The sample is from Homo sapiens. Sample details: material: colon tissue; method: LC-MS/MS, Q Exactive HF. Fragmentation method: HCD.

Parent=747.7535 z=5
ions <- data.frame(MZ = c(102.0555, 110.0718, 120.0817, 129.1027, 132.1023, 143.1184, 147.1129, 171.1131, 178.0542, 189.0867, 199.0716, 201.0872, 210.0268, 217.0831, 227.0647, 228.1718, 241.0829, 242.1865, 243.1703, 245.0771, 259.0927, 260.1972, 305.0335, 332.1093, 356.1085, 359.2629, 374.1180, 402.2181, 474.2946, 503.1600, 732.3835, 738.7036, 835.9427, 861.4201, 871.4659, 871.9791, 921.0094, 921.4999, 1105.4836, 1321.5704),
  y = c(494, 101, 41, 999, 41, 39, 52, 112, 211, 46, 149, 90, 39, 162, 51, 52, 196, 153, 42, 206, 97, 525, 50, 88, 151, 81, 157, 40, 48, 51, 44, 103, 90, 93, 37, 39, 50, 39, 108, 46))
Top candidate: LKC(+57.02)GSGPVHISGQHLVAVEEDAESEDEEEEDVKL
Estimated confidence: strong, 90%
Mods: carbamidomethylation on C3
Theoretical neutral mass: 3733.7265 Da
Matched intensity: 49%
Source protein: Nucleophosmin (NPM1, P06748)
Position in protein: 102-135
Organism: Homo sapiens
Precursor neutral mass: 3733.731 Da
Explained peaks:
| m/z | ion |
|---|---|
| 132.1023 | y1 |
| 260.1972 | y2 |
| 359.2629 | y3 |
| 474.2946 | y4 |
| 732.3835 | y6 |
| 861.4201 | y7 |
| 1105.4836 | y9 |
| 1321.5704 | y11 |
| 242.1865 | b2 |
| 402.2181 | b3 |
| 835.9427 | b16(2+) |
| 871.4659 | b17(2+) |
| 921.0094 | b18(2+) |
| 738.7036 | b21(3+) |
| 243.1703 | y2-NH3 |
| 332.1093 | int(SED) |
| 356.1085 | int(EED-H2O) |
| 374.1180 | int(EED) |
| 503.1600 | int(EDEE) |
| 102.0555 | immonium E |
| 110.0718 | immonium H |